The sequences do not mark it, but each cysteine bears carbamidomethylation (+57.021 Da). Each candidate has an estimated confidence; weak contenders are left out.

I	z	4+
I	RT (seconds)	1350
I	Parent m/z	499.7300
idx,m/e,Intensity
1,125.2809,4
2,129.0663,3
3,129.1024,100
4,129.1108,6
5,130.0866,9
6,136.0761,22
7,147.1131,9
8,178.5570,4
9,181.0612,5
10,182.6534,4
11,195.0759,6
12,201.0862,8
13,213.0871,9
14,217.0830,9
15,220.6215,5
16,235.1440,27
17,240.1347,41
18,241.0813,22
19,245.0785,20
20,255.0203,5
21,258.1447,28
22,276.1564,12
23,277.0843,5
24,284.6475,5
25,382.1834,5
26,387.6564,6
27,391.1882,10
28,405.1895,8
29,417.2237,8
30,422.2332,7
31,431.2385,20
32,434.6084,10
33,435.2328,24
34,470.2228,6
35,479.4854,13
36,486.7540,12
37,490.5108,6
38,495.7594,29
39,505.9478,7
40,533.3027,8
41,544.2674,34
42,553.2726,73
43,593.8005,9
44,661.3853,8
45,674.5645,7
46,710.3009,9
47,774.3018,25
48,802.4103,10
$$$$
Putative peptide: EEEKM[+15.9949]EVDEAEKKEEK (high, 90%)
PTMs: oxidation on M5
Elemental formula: C81H134N20O36S
Calculated mass: 1994.8990 Da
Mass error: -4.1 ppm
Matched intensity: 61%
Bond coverage: 6 of 15
Protein: 26S proteasome non-ATPase regulatory subunit 1 (PSMD1, Q99460)
Location: 850-865
Annotation: y1 +K (147.1131) | y2 +E (276.1564) | y5 +KKE (661.3853) | y7^2 +AE (431.2385) | y8^2 +E (495.7594) | y9^2 +D (553.2726) | y1-H2O (129.1024) | y1-NH3 (130.0866) | y2-H2O (258.1447) | y7-H2O^2 (422.2332) | y8-H2O^2 (486.7540) | y9-H2O^2 (544.2674) | y10-H2O^2 (593.8005) | b2-H2O (241.0813) | b6-H2O (774.3018) | b6-H2O^2 (387.6564) | internal EA (201.0862) | internal DE-CO (217.0830) | internal DE (245.0785) | internal M[+15.9949]E (277.0843)

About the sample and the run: The sample originates from Homo sapiens. Protease for the digest: trypsin. Fragmentation method: HCD.